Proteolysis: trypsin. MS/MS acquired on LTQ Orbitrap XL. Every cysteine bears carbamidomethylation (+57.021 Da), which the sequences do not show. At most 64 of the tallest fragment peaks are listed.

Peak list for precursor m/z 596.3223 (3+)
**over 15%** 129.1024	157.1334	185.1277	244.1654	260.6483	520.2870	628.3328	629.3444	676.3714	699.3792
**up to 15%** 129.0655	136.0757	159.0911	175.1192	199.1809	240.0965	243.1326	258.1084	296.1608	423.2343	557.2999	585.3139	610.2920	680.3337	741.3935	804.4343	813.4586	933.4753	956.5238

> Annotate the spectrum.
{"175.1192": "y1 +R", "423.2343": "y3 +FT", "520.2870": "y4 +P", "260.6483": "y4 2+", "676.3714": "y6 +GV", "804.4343": "y7 +Q", "933.4753": "y8 +E", "741.3935": "b6", "296.1608": "b3-H2O", "610.2920": "b5-H2O", "157.1334": "internal-AI-CO", "185.1277": "internal-AI", "240.0965": "internal-EQ-H2O", "243.1326": "internal-IE", "258.1084": "internal-EQ", "159.0911": "imm W"}

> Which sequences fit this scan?
EAIQWLIEQGVPFTR
How sure: near certain
Alternative assignments: none found

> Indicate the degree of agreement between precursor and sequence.
Computed m/z 596.3211, giving +2.1 ppm error.

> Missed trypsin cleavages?
There are none.

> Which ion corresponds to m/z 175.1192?
It is y1 at m/z 175.1192: the last residue (R), charge 1+.

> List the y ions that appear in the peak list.
y1, y3, y4, y6, y7 and y8.